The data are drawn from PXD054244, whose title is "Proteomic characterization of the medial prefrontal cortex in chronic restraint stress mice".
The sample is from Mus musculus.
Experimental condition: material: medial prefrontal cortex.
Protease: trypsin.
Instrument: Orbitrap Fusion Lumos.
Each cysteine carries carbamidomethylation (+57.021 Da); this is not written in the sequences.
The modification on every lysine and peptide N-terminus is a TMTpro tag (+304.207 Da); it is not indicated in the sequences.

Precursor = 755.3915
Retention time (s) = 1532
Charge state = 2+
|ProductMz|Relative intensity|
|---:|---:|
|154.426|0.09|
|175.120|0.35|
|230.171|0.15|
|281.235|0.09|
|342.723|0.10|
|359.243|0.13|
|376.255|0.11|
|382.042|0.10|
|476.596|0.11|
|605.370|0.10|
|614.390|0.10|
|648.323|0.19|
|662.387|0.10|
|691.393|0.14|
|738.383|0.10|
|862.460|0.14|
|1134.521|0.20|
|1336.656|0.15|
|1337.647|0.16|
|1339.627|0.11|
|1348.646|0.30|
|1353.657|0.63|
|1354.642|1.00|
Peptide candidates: {"ASAAGAECELAR": "99%"}
PTMs: only the fixed ones; Explained intensity: 28%; Backbone bonds with an ion: 6 of 11; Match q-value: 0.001
Identified fragments:
| m/z | ion |
|---|---|
| 175.12 | y1 |
| 1134.52 | y11 |
| 648.32 | y5 |
| 862.46 | b7 |
| 359.24 | y3 |
| 376.26 | b1 |
| 605.37 | b4 |
| 662.39 | b5 |